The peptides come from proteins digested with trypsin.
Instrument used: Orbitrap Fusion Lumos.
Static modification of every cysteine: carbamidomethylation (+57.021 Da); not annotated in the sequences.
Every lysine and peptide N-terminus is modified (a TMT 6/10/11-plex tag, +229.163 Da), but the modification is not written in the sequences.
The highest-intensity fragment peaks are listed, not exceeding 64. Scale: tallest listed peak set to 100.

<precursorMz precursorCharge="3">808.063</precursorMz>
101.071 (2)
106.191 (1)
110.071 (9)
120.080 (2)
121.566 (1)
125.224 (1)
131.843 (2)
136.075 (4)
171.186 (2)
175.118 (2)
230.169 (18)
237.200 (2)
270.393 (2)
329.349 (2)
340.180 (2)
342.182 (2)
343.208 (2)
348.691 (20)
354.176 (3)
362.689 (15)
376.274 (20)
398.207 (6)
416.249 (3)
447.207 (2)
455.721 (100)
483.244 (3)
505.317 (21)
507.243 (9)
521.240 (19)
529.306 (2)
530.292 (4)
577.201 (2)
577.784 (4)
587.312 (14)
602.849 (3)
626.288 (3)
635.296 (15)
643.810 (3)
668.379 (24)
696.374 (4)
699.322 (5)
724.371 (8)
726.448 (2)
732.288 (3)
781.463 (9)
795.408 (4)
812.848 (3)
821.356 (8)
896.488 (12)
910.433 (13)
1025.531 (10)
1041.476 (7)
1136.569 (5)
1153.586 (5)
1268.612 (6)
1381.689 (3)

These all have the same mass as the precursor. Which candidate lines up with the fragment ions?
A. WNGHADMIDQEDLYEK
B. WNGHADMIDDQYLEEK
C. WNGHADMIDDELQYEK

Answer: A

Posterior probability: 99%
Interpreted peaks: 376.274 -> y1 +K, 505.317 -> y2 +E, 668.379 -> y3 +Y, 781.463 -> y4 +L, 896.488 -> y5 +D, 1025.531 -> y6 +E, 1153.586 -> y7 +Q, 1268.612 -> y8 +D, 1381.689 -> y9 +I, 416.249 -> b1 +W, 530.292 -> b2 +N, 587.312 -> b3 +G, 724.371 -> b4 +H, 362.689 -> b4^2, 795.408 -> b5 +A, 398.207 -> b5^2, 910.433 -> b6 +D, 455.721 -> b6^2, 1041.476 -> b7 +M, 521.240 -> b7^2, 577.784 -> b8^2 +I, 635.296 -> b9^2 +D, 699.322 -> b10^2 +Q, 821.356 -> b12^2 +ED, 354.176 -> b4-17^2, 447.207 -> b6-17^2, 626.288 -> b9-18^2, 812.848 -> b12-17^2, 696.374 -> a4, 101.071 -> imm(Q), 110.071 -> imm(H), 136.075 -> imm(Y), 230.169 -> tag ion